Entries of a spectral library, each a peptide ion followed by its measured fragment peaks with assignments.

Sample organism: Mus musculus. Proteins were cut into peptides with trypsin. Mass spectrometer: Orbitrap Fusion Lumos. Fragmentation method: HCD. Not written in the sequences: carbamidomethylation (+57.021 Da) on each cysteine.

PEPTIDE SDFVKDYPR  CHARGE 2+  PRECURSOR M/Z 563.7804
<pre>
120.081:47% "imm(F)"
129.067:11%
129.103:89%
130.087:19%
132.077:9%
133.043:38%
136.076:18% "imm(Y)"
141.103:17%
147.113:25%
155.082:15%
169.098:11%
169.134:40%
175.120:15% "y1+"
183.114:9%
186.125:25%
197.130:13%
204.136:29%
233.130:21%
235.116:10%
243.111:13%
249.098:9%
261.126:23%
268.167:12%
270.104:9%
275.083:10%
298.099:16%
314.184:11%
315.169:25%
318.127:12%
332.195:10%
336.132:11%
350.137:22% "b3+"
409.135:14%
410.226:12%
412.194:12%
427.141:15%
429.215:17%
435.239:41% "y3+"
446.240:28%
453.282:15%
456.791:16%
488.250:13%
534.836:12%
542.290:10%
550.264:28% "y4+"
558.775:10%
559.317:28%
599.313:13%
614.297:23%
614.827:11%
616.335:31%
672.829:9%
678.362:59% "y5+"
722.382:29%
727.393:11%
744.440:29%
777.424:25% "y6+"
802.418:20%
819.439:100%
857.418:13%
872.515:10%
924.493:12% "y7+"
940.550:15%
958.477:11%
</pre>
Conf.: 99%